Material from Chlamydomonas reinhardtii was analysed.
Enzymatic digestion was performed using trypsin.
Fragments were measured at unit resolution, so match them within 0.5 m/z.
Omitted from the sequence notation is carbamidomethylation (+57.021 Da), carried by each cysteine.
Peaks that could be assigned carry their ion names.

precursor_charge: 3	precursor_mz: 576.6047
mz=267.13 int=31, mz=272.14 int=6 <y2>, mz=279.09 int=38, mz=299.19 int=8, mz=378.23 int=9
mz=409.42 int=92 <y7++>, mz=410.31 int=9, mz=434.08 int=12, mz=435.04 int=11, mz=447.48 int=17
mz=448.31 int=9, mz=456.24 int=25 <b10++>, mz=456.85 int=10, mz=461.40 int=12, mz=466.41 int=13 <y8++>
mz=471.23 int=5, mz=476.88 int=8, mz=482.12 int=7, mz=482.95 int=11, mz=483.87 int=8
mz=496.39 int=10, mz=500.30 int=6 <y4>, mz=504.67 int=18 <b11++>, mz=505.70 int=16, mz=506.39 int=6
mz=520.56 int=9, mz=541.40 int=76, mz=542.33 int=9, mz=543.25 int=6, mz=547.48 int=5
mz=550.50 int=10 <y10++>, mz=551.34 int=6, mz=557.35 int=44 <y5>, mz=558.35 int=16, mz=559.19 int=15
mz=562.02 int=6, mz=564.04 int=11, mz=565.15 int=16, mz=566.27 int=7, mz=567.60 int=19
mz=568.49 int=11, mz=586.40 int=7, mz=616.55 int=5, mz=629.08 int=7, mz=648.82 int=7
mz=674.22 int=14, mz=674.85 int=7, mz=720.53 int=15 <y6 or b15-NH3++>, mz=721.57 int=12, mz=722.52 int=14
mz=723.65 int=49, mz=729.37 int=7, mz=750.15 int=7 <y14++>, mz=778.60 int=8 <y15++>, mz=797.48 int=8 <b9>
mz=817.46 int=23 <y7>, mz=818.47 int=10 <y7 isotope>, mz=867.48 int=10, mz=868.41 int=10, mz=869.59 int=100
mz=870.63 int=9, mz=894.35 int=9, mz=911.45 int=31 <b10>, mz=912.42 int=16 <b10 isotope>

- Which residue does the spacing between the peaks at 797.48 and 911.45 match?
  The interval measures 113.97 and matches asparagine (N), residue mass 114.04.

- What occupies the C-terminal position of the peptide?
  Arginine (R).

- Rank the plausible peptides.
  DGGGDRAPANPYGEVPR (confident)

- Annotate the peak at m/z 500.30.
  The signal at m/z 500.30 is annotated y4: the last 4 residues (EVPR), charge 1+.

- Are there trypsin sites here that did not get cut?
  The count is 1, after R6.

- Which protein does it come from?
  NusG-like N-terminal domain-containing protein (CHLRE_06g284550v5, A0A2K3DPV0), residues 621 to 637.